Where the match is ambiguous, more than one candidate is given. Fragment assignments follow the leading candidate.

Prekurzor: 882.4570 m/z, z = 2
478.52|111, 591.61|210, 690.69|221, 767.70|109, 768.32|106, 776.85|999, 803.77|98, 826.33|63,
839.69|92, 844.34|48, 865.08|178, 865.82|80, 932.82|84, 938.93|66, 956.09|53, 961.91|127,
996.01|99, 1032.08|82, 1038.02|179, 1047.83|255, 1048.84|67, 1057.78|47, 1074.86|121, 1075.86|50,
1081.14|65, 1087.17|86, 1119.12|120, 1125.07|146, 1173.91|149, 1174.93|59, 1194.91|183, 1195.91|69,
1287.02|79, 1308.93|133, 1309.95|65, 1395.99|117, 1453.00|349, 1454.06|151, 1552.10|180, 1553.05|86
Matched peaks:
- y4, 478.52
- y5 +L, 591.61
- y6 +V, 690.69
- y7 +I, 803.77
- y8 +E, 932.82
- y9 +D, 1047.83
- y10 +F, 1194.91
- y11 +N, 1308.93
- y12 +S, 1395.99
- y13 +G, 1453.00
- y14 +V, 1552.10
- y14(2+), 776.85
- y15(2+) +V, 826.33
- b10, 1074.86
- b11 +V, 1173.91
- b12 +L, 1287.02
- y14-H2O(2+), 767.70
- b10-NH3, 1057.78
- y9 M+1, 1048.84
- b10 M+1, 1075.86
- b11 M+1, 1174.93
- y10 M+1, 1195.91
- y11 M+1, 1309.95
- y13 M+1, 1454.06
- y14 M+1, 1553.05
Proposed peptide: IVVGSNFDEIVLDESK [confident, 99%]
Elemental formula: C78H126N18O28; Mass error: +0.3 ppm; Explained intensity: 73%; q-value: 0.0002; Order taken from the database: D13-K16

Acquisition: This one is from Selaginella moellendorffii. Sample conditions: run type: fraction series; material: green tissue; extract: native protein extract, size exclusion chromatography; fraction: SEC fraction 23. The protein sample was treated with trypsin for digestion. The instrument used was Orbitrap Fusion Lumos. Low-resolution MS/MS; allow 0.5 m/z on fragment masses.